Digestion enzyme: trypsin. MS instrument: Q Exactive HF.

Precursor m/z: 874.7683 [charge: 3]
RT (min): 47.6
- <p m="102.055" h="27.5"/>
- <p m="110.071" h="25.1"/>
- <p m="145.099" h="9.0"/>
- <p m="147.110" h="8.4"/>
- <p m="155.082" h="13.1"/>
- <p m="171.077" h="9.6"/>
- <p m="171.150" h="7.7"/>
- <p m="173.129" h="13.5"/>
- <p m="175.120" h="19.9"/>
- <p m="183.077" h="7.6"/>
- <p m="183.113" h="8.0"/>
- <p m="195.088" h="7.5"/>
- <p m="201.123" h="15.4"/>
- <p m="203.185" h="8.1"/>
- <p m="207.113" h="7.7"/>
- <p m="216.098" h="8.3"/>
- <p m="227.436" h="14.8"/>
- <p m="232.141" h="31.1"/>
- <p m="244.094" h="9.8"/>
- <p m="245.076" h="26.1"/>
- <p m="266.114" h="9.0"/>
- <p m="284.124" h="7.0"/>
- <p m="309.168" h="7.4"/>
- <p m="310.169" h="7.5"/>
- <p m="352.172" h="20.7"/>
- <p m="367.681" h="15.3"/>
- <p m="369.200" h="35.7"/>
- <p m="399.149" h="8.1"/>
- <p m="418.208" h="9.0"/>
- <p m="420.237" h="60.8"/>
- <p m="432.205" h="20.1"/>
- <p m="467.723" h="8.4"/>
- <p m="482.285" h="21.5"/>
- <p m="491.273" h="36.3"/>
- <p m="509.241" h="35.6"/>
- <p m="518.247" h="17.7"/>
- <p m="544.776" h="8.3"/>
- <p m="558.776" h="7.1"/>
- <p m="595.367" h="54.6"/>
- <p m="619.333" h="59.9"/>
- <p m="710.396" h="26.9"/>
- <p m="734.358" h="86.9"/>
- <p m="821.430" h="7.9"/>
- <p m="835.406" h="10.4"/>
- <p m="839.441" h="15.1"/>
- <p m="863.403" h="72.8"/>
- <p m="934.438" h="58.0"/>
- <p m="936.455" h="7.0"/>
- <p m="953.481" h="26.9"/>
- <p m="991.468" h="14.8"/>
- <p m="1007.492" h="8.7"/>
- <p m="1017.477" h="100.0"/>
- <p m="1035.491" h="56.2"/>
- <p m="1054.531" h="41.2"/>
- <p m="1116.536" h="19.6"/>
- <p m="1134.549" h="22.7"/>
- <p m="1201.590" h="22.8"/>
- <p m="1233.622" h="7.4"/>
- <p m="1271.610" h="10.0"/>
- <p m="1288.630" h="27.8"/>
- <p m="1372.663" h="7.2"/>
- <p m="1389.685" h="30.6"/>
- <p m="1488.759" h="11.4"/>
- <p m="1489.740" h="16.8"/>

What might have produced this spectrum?
[iTRAQ8plex]-DAQDEATVVTSFTNEDLLHGR (near certain)

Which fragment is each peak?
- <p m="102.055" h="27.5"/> [immonium E]
- <p m="110.071" h="25.1"/> [immonium H]
- <p m="145.099" h="9.0"/> [unknown]
- <p m="147.110" h="8.4"/> [unknown]
- <p m="155.082" h="13.1"/> [unknown]
- <p m="171.077" h="9.6"/> [unknown]
- <p m="171.150" h="7.7"/> [unknown]
- <p m="173.129" h="13.5"/> [int TV-CO]
- <p m="175.120" h="19.9"/> [y1]
- <p m="183.077" h="7.6"/> [unknown]
- <p m="183.113" h="8.0"/> [int TV-H2O]
- <p m="195.088" h="7.5"/> [int HG]
- <p m="201.123" h="15.4"/> [int TV]
- <p m="203.185" h="8.1"/> [unknown]
- <p m="207.113" h="7.7"/> [unknown]
- <p m="216.098" h="8.3"/> [int TN]
- <p m="227.436" h="14.8"/> [unknown]
- <p m="232.141" h="31.1"/> [y2]
- <p m="244.094" h="9.8"/> [int QD]
- <p m="245.076" h="26.1"/> [int DE]
- <p m="266.114" h="9.0"/> [unknown]
- <p m="284.124" h="7.0"/> [unknown]
- <p m="309.168" h="7.4"/> [unknown]
- <p m="310.169" h="7.5"/> [unknown]
- <p m="352.172" h="20.7"/> [y3-NH3]
- <p m="367.681" h="15.3"/> [unknown]
- <p m="369.200" h="35.7"/> [y3]
- <p m="399.149" h="8.1"/> [unknown]
- <p m="418.208" h="9.0"/> [unknown]
- <p m="420.237" h="60.8"/> [b1]
- <p m="432.205" h="20.1"/> [unknown]
- <p m="467.723" h="8.4"/> [unknown]
- <p m="482.285" h="21.5"/> [y4]
- <p m="491.273" h="36.3"/> [b2]
- <p m="509.241" h="35.6"/> [unknown]
- <p m="518.247" h="17.7"/> [unknown]
- <p m="544.776" h="8.3"/> [unknown]
- <p m="558.776" h="7.1"/> [unknown]
- <p m="595.367" h="54.6"/> [y5]
- <p m="619.333" h="59.9"/> [b3]
- <p m="710.396" h="26.9"/> [y6]
- <p m="734.358" h="86.9"/> [b4]
- <p m="821.430" h="7.9"/> [y7-H2O]
- <p m="835.406" h="10.4"/> [a5]
- <p m="839.441" h="15.1"/> [y7]
- <p m="863.403" h="72.8"/> [b5]
- <p m="934.438" h="58.0"/> [b6]
- <p m="936.455" h="7.0"/> [y8-NH3]
- <p m="953.481" h="26.9"/> [y8]
- <p m="991.468" h="14.8"/> [unknown]
- <p m="1007.492" h="8.7"/> [a7]
- <p m="1017.477" h="100.0"/> [b7-H2O]
- <p m="1035.491" h="56.2"/> [b7]
- <p m="1054.531" h="41.2"/> [y9]
- <p m="1116.536" h="19.6"/> [b8-H2O]
- <p m="1134.549" h="22.7"/> [b8]
- <p m="1201.590" h="22.8"/> [y10]
- <p m="1233.622" h="7.4"/> [b9]
- <p m="1271.610" h="10.0"/> [y11-NH3]
- <p m="1288.630" h="27.8"/> [y11]
- <p m="1372.663" h="7.2"/> [y12-NH3]
- <p m="1389.685" h="30.6"/> [y12]
- <p m="1488.759" h="11.4"/> [y13]
- <p m="1489.740" h="16.8"/> [unknown]

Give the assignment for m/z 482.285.
The peak at m/z 482.285 is the ion y4, which here means the last 4 residues (LHGR), charge 1+.